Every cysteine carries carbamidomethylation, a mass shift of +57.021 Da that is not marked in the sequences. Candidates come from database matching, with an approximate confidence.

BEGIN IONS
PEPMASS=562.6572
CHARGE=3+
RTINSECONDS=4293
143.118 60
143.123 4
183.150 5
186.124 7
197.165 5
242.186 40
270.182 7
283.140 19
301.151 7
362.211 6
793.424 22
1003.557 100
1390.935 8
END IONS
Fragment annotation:
242.186 b2
1003.557 y8
Candidates:
* KLVVENM[Oxidation]DILVQIR (40%)
Observed mass: 1684.950 Da

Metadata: In terms of species, the sample is from Mus musculus. Proteolysis was carried out with trypsin. The instrument was Q Exactive.